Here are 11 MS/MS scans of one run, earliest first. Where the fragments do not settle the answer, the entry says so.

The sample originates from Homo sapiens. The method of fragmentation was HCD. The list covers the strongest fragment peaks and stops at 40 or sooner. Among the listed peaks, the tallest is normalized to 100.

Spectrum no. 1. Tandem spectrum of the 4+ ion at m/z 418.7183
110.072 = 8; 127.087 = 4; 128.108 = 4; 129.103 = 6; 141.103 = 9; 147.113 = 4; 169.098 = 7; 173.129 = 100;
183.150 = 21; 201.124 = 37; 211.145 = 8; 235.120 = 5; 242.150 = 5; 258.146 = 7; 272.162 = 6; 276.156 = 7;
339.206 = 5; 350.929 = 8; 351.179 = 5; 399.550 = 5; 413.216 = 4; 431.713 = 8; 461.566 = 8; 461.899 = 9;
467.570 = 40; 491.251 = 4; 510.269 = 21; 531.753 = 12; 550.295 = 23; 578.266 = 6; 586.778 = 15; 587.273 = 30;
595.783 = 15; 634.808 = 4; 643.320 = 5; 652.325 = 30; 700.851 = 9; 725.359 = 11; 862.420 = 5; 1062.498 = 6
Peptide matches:
#1 SLAPLQAEHSQPHEK (99%)
Elemental formula: C72H114N22O24
Explained intensity: 88%
Protein's organism: Homo sapiens
Fragment matches:
- 110.07: imm H
- 129.10: y1-H2O
- 141.10: AP-CO internal
- 147.11: y1
- 169.10: AP internal
- 173.13: a2
- 183.15: PL-CO internal
- 201.12: b2
- 211.15: PL internal
- 235.12: PH internal
- 242.15: LQ internal
- 258.15: y2-H2O
- 272.16: b3
- 276.16: y2
- 339.21: PLQ internal
- 350.93: y12++++
- 351.18: y12++++ isotope
- 413.22: y3
- 431.71: y7++
- 467.57: y12+++
- 491.25: y13+++
- 510.27: y4
- 531.75: y9++
- 586.78: y10-H2O++
- 587.27: y10-NH3++
- 595.78: y10++
- 643.32: y11-H2O++
- 652.33: y11++
- 700.85: y12++
- 725.36: y6
- 862.42: y7
- 1062.50: y9

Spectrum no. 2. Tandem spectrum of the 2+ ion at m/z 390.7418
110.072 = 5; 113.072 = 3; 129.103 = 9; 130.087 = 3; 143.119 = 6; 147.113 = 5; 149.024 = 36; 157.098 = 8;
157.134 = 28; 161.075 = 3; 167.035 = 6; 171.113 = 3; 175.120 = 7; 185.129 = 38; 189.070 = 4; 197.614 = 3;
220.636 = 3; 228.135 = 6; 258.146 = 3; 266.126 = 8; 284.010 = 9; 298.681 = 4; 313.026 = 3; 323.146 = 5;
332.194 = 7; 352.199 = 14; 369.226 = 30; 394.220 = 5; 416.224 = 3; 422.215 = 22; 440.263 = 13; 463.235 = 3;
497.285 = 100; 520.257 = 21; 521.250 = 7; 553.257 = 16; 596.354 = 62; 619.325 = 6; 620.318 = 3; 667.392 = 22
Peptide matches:
#1 LAVGAPPR (99%)
Elemental formula: C35H61N11O9
Explained intensity: 65%
Protein's organism: Homo sapiens
Fragment matches:
- 129.10: VG-CO internal
- 143.12: AV-CO internal
- 157.10: VG internal
- 157.13: a2
- 171.11: AV internal
- 175.12: y1
- 185.13: b2
- 220.64: y4++
- 228.14: AVG internal
- 298.68: y6++
- 352.20: y3-NH3
- 369.23: y3
- 440.26: y4
- 497.29: y5
- 596.35: y6
- 667.39: y7

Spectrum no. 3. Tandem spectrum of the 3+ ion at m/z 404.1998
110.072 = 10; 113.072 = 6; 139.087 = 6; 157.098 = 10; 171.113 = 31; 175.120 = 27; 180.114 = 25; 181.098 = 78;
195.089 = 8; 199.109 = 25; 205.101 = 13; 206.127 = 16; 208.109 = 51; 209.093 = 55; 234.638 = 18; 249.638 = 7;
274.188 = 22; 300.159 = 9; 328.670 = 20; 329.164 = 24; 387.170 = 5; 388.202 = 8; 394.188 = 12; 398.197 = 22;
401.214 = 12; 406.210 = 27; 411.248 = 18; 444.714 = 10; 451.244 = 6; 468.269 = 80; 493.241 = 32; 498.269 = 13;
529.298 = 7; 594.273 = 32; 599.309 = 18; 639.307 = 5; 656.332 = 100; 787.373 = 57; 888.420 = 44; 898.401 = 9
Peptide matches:
#1 QPPTMGMGHVR (99%)
Elemental formula: C50H83N17O14S2
Explained intensity: 88%
Protein's organism: Homo sapiens
Fragment matches:
- 110.07: imm H
- 171.11: PT-CO internal
- 175.12: y1
- 181.10: PT-H2O internal
- 195.09: GH internal
- 199.11: PT internal
- 206.13: y3++
- 208.11: b2-H2O
- 209.09: b2-NH3
- 234.64: y4++
- 274.19: y2
- 300.16: y5++
- 328.67: y6++
- 329.16: y9+++
- 387.17: PTMG internal
- 394.19: y7++
- 398.20: prec-H2O+++
- 406.21: b4-H2O
- 411.25: y3
- 444.71: y8++
- 451.24: y4-NH3
- 468.27: y4
- 493.24: y9++
- 594.27: b6-H2O
- 599.31: y5
- 639.31: y6-NH3
- 656.33: y6
- 787.37: y7
- 888.42: y8

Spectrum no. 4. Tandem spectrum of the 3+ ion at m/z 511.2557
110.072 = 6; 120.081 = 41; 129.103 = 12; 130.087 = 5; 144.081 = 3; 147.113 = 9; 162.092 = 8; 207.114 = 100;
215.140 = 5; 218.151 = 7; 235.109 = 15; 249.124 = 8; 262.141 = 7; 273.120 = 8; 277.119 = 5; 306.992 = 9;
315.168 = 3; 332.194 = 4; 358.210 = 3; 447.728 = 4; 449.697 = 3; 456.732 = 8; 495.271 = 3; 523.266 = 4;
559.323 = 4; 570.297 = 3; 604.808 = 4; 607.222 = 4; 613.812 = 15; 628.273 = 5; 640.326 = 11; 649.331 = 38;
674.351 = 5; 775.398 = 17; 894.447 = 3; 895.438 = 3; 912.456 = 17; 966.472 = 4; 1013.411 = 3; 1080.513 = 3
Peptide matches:
#1 SFASNLHTDNLNAK (99%)
Elemental formula: C65H102N20O23
Explained intensity: 81%
Protein's organism: Homo sapiens
Fragment matches:
- 110.07: imm H
- 120.08: imm F
- 129.10: y1-H2O
- 130.09: y1-NH3
- 147.11: y1
- 207.11: a2
- 218.15: y2
- 235.11: b2
- 273.12: ASN internal
- 315.17: y3-NH3
- 332.19: y3
- 447.73: y8-H2O++
- 456.73: y8++
- 559.32: y5
- 570.30: y10++
- 604.81: y11-H2O++
- 613.81: y11++
- 640.33: y12-H2O++
- 649.33: y12++
- 674.35: y6
- 775.40: y7
- 894.45: y8-H2O
- 895.44: y8-NH3
- 912.46: y8

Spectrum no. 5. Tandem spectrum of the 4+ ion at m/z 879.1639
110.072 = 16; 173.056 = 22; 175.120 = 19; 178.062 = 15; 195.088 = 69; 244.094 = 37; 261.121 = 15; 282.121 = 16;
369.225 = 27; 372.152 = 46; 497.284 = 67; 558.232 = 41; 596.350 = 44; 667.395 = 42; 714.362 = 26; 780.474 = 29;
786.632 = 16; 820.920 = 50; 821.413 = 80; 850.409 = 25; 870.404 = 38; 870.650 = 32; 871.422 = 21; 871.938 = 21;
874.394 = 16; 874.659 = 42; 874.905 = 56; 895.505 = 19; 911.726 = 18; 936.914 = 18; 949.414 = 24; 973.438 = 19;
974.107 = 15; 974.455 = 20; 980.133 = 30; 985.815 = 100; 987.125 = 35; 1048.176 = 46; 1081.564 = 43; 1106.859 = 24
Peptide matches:
#1 [Acetyl]-SETQGWKDGAQWPC[Carbamidomethyl]VTPPNNHGEDLAVGAPPR (90%)
Elemental formula: C152H225N45O50S
Explained intensity: 43%
Protein's organism: Homo sapiens
Fragment matches:
- 110.07: imm H
- 175.12: y1
- 244.09: DGA internal
- 369.23: y3
- 372.15: DGAQ internal
- 497.28: y5
- 596.35: y6
- 667.40: y7
- 780.47: y8
- 820.92: y16++
- 871.42: y17++
- 874.66: prec-H2O++++
- 874.91: prec-NH3++++
- 895.51: y9
- 973.44: b26+++
- 1081.56: y11

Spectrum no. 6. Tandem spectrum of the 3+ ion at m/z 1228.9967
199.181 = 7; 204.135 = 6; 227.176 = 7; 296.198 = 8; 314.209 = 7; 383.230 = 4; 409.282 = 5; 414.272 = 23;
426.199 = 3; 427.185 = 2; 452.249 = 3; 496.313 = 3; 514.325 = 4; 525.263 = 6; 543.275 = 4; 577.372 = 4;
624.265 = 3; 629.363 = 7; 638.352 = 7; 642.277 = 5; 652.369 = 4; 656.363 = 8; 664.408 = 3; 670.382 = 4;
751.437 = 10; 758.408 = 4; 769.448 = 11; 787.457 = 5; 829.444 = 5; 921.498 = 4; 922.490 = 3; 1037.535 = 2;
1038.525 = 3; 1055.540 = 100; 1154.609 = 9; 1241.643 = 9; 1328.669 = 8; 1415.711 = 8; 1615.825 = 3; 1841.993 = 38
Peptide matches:
#1 [Acetyl]-KIDELGNLVSPHATGIRIISLSSSVPEAESQPIGK (90%)
Elemental formula: C161H270N44O54
Explained intensity: 73%
Protein's organism: Homo sapiens
Fragment matches:
- 199.18: II-CO internal
- 204.14: y2
- 227.18: II internal
- 296.20: IIS-H2O internal
- 314.21: IIS internal
- 414.27: y4
- 427.19: PEAE internal
- 629.36: y6
- 642.28: PEAESQ internal
- 758.41: y7
- 829.44: y8
- 921.50: y18++
- 1037.54: y10-H2O
- 1055.54: y10
- 1154.61: y11
- 1241.64: y12
- 1328.67: y13
- 1415.71: y14
- 1615.83: y16
- 1841.99: y18

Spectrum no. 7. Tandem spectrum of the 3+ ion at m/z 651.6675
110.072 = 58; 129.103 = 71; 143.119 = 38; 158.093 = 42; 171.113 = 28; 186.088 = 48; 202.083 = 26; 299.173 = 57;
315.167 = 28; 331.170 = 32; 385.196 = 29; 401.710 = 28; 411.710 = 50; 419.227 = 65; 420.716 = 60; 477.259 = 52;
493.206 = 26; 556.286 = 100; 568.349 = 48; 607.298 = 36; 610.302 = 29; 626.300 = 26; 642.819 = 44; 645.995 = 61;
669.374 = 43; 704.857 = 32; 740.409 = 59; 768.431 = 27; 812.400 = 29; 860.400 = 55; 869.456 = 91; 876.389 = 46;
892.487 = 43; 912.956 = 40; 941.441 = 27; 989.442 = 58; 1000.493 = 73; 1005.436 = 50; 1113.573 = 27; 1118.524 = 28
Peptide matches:
#1 KDTSLHSALMEAIHSAGGK (99%)
Elemental formula: C82H137N25O28S
Explained intensity: 59%
Protein's organism: Homo sapiens
Fragment matches:
- 110.07: imm H
- 129.10: y1-H2O
- 186.09: AGG internal
- 315.17: y4-NH3
- 385.20: b7++
- 411.71: b8-H2O++
- 419.23: y5
- 420.72: b8++
- 477.26: b9++
- 556.29: y6
- 607.30: b11++
- 642.82: b12++
- 646.00: prec-NH3+++
- 669.37: y7
- 704.86: y14++
- 740.41: y8
- 869.46: y9
- 912.96: y18++
- 1000.49: y10
- 1113.57: y11

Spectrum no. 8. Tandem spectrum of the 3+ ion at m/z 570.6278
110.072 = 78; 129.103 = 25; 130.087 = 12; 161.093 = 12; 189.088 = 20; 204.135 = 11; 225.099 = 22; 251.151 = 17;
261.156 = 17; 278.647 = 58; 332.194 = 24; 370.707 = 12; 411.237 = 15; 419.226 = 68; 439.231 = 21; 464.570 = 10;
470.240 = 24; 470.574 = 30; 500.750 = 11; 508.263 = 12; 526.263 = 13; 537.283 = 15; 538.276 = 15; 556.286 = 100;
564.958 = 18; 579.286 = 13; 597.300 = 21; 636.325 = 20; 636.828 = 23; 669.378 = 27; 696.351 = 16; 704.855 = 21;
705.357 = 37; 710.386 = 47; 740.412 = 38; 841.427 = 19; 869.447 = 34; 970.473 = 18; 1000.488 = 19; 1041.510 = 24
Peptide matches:
#1 TSLHSALMEAIHSAGGK (99%)
Elemental formula: C72H120N22O24S
Explained intensity: 93%
Protein's organism: Homo sapiens
Fragment matches:
- 110.07: imm H
- 129.10: y1-H2O
- 130.09: y1-NH3
- 161.09: a2
- 189.09: b2
- 204.14: y2
- 225.10: HS internal
- 251.15: LH internal
- 261.16: y3
- 278.65: y6++
- 332.19: y4
- 370.71: y8++
- 411.24: a4
- 419.23: y5
- 439.23: b4
- 470.24: y14+++
- 470.57: y14+++ isotope
- 500.75: y10++
- 526.26: b5
- 538.28: y6-H2O
- 556.29: y6
- 564.96: prec-NH3+++
- 579.29: b6-H2O
- 597.30: b6
- 636.33: y13++
- 636.83: y13++ isotope
- 669.38: y7
- 696.35: y14-NH3++
- 704.86: y14++
- 710.39: b7
- 740.41: y8
- 841.43: b8
- 869.45: y9
- 970.47: b9
- 1000.49: y10
- 1041.51: b10

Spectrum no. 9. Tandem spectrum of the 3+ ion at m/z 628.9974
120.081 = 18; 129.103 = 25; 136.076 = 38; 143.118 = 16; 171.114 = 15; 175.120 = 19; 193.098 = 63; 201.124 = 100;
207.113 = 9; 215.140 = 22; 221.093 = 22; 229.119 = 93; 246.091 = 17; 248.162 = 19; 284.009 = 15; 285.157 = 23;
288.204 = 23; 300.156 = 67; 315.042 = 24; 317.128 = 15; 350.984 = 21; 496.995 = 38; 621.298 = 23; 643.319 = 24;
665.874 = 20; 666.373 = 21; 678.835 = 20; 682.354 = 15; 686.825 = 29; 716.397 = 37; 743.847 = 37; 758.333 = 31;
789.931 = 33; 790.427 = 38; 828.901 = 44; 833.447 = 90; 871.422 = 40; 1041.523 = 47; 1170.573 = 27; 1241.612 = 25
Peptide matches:
#1 [Carbamyl]-QGAVINC[Carbamidomethyl]VELPLYTHK (60%)
#2 QQERGGIIDLEAERNR at M+1 (10%)
Fragment matches, taking the likeliest candidate:
- 129.10: y1-H2O
- 136.08: imm Y
- 678.84: y11-NH3++
- 1241.61: y10-H2O

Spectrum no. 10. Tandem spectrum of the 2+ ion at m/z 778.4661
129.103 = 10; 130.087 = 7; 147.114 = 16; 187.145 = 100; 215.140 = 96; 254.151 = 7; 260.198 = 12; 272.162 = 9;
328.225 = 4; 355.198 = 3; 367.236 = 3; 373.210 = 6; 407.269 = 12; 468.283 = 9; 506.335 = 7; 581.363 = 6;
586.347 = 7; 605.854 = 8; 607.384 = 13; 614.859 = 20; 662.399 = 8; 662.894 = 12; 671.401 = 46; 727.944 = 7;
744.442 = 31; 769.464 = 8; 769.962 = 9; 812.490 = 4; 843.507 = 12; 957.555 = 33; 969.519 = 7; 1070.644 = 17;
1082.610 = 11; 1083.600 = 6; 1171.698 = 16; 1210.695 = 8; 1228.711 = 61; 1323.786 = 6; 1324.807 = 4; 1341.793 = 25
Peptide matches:
#1 TLIGTLNVHTVFLK (99%)
Elemental formula: C73H122N18O19
Explained intensity: 94%
Protein's organism: Homo sapiens
Fragment matches:
- 129.10: y1-H2O
- 130.09: y1-NH3
- 147.11: y1
- 187.15: a2
- 215.14: b2
- 254.15: IGT-H2O internal
- 260.20: y2
- 272.16: IGT internal
- 328.23: b3
- 367.24: b4-H2O
- 407.27: y3
- 468.28: b5-H2O
- 506.34: y4
- 581.36: b6-H2O
- 586.35: y10++
- 605.85: y11-H2O++
- 607.38: y5
- 614.86: y11++
- 662.40: y12-H2O++
- 662.89: y12-NH3++
- 671.40: y12++
- 727.94: y13++
- 744.44: y6
- 769.46: prec-H2O++
- 769.96: prec-H2O++ isotope
- 812.49: b8
- 843.51: y7
- 957.56: y8
- 1070.64: y9
- 1171.70: y10
- 1210.70: y11-H2O
- 1228.71: y11
- 1323.79: y12-H2O
- 1341.79: y12

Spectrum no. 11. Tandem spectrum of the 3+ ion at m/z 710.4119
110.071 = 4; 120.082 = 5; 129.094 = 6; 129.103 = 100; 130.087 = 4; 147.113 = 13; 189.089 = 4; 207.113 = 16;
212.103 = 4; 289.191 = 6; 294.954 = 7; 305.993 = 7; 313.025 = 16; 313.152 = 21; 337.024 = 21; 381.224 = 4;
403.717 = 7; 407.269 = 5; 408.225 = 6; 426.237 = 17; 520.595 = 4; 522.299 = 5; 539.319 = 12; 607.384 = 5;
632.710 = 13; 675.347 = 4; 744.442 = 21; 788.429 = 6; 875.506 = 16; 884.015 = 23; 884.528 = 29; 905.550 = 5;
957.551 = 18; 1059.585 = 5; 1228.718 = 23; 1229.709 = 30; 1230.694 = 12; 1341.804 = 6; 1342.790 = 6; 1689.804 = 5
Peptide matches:
#1 SFKPNTLIGTLNVHTVFLK (99%)
Elemental formula: C100H161N25O26
Explained intensity: 62%
Protein's organism: Homo sapiens
Fragment matches:
- 110.07: imm H
- 120.08: imm F
- 129.10: y1-H2O
- 130.09: y1-NH3
- 147.11: y1
- 207.11: a2
- 313.15: PNT internal
- 407.27: y3
- 426.24: PNTL internal
- 539.32: PNTLI internal
- 607.38: y5
- 675.35: b6
- 744.44: y6
- 788.43: b7
- 875.51: y16-NH3++
- 884.02: y16++
- 957.55: y8
- 1059.59: b10
- 1228.72: y11
- 1341.80: y12